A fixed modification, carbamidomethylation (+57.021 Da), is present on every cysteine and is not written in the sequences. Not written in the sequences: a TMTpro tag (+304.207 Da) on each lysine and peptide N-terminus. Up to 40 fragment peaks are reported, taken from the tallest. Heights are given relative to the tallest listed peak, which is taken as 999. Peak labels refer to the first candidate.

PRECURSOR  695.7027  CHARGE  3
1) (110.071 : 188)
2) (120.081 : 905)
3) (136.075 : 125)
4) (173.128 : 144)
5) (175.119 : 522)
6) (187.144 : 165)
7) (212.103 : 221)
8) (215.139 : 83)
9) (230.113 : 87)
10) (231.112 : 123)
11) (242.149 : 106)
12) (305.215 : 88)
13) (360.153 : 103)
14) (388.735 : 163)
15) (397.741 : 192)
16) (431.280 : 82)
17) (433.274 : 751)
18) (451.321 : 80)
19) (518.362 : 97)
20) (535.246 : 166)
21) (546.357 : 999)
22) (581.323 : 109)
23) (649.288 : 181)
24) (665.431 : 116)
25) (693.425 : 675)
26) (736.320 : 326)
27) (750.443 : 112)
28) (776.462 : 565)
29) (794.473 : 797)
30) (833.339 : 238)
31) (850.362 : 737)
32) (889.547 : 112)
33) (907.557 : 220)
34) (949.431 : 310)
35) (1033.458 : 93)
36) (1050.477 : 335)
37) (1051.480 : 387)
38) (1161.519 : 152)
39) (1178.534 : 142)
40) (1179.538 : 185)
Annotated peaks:
120.081 immonium F
175.119 y1
187.144 internal TL-CO
212.103 internal QT-H2O
215.139 internal TL
230.113 internal QT
242.149 internal LQ
305.215 intact tag
360.153 y3-NH3
433.274 b1
518.362 a2
535.246 y5
546.357 b2
649.288 y6
665.431 a3
693.425 b3
736.320 y7
776.462 b4-H2O
794.473 b4
833.339 y8-NH3
850.362 y8
889.547 b5-H2O
907.557 b5
949.431 y9
1033.458 y10-NH3
1050.477 y10
1051.480 y10 iso1
1161.519 y11-NH3
1178.534 y11
1179.538 y11 iso1
Top hit: QLFTLQTVNSNGTSDR (confidence 99%)
Elemental formula: C82[13C]7H146N24[15N]2O31
Backbone bonds with an ion: 12 of 15
Protein's organism: Homo sapiens

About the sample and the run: This sample is of Homo sapiens origin. Conditions of this sample: material: cells. Enzyme: trypsin. Note that fragmentation was by HCD.